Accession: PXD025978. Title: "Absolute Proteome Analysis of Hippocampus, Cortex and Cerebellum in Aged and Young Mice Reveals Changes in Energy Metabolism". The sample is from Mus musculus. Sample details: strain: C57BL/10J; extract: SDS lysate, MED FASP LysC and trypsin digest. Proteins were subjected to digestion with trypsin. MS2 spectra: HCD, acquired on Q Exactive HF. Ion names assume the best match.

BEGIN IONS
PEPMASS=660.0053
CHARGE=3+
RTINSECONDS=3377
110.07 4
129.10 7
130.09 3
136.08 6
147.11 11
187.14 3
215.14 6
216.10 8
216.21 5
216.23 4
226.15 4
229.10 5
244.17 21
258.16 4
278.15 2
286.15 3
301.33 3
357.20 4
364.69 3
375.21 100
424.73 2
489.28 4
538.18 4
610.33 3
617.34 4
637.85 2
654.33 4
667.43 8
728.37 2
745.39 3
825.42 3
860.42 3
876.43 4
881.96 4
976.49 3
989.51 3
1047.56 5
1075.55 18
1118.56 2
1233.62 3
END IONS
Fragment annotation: y1 +K at 147.11 | y4 +EGR at 489.28 | y5 +Q at 617.34 | y6 +Q at 745.39 | y7 +D at 860.42 | y13^2 at 825.42 | y14^2 +I at 881.96 | b2 +TN at 216.10 | b6^2 at 357.20 | b10 at 1233.62 | y1-H2O at 129.10 | y1-NH3 at 130.09 | y6-NH3 at 728.37 | y6-NH3^2 at 364.69 | precursor-NH3^3 at 654.33 | precursor^2 at 989.51 | immonium Y at 136.08
Best hit: TNIIRDYLEDQQEGRK - secure
Molecular formula: C83H136N26O30
Intensity explained: 26%
Bond coverage: 8 of 15
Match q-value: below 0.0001
Neutral mass: 1976.994 Da
Order not fixed by the main ion series: T1-N2, I4-D6, Y7-E9, E13-R15